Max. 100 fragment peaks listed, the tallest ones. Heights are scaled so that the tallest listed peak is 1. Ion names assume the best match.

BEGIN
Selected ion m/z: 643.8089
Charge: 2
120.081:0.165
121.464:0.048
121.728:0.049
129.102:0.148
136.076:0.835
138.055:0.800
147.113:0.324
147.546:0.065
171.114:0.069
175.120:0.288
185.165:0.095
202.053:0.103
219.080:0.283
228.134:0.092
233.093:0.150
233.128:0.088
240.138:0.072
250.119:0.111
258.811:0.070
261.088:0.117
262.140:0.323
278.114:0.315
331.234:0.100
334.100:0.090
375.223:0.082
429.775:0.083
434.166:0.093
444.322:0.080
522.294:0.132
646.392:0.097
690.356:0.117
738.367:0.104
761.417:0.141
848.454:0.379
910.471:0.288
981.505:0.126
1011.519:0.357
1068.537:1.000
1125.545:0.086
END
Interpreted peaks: y9 1068.537 | y1 147.113 | y2 262.140 | a3 278.114 | y7 910.471 | b2 219.080 | immonium F 120.081 | y1-H2O 129.102 | y4 522.294 | y8 981.505 | b5 434.166 | y3 375.223
Peptide matches:
1. AM[Oxidation]SAGW[Dioxidation]IFIDK (very likely, 85%)
Mods: oxidation on M2 and dioxidation on W6
Molecular formula: C58H87N13O18S
Bond coverage: 8 of 10
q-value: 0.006
From protein: phenylalanine--tRNA ligase (LOC113496381, A0A7E5VSX5)
Residues: 103-113
Species: Trichoplusia ni
Observed mass: 1285.603 Da
Residues whose order the peaks leave open: A1-M2, W6-I7

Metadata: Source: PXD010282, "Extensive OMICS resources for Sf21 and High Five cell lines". The study's record names Spodoptera frugiperda and Trichoplusia ni. Sample details: strain: High Five; material: cells; extract: tryptic peptides, high pH reversed-phase prefractionated; method: MaxQuant Andromeda peak list, HCD FTMS. The enzyme used for digestion was trypsin. Charge deconvolution was applied to those fragments whose charge was readable.